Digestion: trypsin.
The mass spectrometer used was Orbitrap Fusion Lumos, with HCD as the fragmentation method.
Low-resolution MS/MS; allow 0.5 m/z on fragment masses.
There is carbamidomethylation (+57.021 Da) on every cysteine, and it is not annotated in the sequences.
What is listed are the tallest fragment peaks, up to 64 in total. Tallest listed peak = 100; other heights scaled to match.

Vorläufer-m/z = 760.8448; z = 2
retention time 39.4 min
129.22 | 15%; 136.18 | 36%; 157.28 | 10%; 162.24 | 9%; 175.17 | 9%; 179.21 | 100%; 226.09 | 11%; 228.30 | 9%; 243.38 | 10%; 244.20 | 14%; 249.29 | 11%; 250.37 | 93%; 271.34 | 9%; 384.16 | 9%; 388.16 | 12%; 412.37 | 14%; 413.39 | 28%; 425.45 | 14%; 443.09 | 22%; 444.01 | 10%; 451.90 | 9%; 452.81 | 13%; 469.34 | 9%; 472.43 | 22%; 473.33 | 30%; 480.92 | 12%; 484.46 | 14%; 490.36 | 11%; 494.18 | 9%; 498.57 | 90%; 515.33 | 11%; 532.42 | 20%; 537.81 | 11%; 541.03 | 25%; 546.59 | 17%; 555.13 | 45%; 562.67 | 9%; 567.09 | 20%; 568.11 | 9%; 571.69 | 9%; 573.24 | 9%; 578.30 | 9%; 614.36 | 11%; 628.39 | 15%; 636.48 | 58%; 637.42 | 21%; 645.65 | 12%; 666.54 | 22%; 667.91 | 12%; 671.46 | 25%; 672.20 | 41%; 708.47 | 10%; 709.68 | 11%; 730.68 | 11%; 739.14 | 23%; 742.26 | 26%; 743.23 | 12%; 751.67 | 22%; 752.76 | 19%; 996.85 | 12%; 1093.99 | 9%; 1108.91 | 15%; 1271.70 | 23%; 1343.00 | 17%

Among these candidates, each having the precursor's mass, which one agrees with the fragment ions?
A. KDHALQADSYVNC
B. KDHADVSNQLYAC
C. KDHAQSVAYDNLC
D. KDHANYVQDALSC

B (KDHADVSNQLYAC). Number of matched b and y ions: 7 for A, 14 for B, 6 for C and 7 for D.

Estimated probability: 0.99
Peak identities: y1 (179.21), y2 (250.37), y3 (413.39), b2 (244.20), b6 (666.54), b9²⁺ (498.57), b10 (1108.91), b10²⁺ (555.13), b11 (1271.70), b12 (1343.00), b12²⁺ (672.20), y5-H2O or b11²⁺ (636.48), Imm-Y (136.18)